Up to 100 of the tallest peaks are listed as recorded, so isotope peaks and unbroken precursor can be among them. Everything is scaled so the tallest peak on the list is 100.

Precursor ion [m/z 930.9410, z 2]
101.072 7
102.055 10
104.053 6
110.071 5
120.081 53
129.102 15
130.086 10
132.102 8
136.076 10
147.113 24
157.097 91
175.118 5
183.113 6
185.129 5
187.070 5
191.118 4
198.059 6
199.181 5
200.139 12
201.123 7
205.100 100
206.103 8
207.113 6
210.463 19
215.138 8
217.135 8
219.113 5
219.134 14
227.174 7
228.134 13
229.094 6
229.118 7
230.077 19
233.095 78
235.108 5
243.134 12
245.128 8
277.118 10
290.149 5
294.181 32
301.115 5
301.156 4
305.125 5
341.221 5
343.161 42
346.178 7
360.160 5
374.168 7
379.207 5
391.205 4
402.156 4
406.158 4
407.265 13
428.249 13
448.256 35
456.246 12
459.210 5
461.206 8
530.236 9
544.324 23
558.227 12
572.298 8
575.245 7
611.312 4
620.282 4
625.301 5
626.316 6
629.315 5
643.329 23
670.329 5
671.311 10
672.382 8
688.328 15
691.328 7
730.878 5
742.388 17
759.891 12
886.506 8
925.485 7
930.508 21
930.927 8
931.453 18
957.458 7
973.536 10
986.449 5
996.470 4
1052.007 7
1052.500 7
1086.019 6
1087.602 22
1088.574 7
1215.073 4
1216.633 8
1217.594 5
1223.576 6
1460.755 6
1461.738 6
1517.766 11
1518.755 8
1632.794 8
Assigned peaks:
120.081 → imm F
294.181 → y2
147.113 → y1
544.324 → y4
1087.602 → y9
129.102 → y1-H2O
407.265 → y3
1517.766 → y13
102.055 → imm E
130.086 → y1-NH3
973.536 → y8
1216.633 → y10
672.382 → y5
1632.794 → y14
886.506 → y7
575.245 → internal-PFENS
101.072 → imm Q
374.168 → internal-PFE
229.094 → b2
1460.755 → y12
730.878 → y12++
379.207 → internal-IQH
110.071 → imm H
Suggested sequence: NNDGPFENSTIQHIFK
Estimated confidence: high
Elemental formula: C82H121N23O27; Theoretical neutral mass: 1859.8802 Da; Error: -6.9 ppm; Explained intensity: 25%; Bond coverage: 12 of 15; Source protein: Protein AroA(G) (aroA, P39912); Location: 61-76; Peptide ends: one end was not made by the enzyme

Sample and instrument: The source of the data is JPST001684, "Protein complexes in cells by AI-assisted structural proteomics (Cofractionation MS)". The analysed material came from Bacillus subtilis subsp. subtilis str. 168. Recorded for this sample: strain: 168. Peptides were produced with trypsin as the protease. Measured on Q Exactive.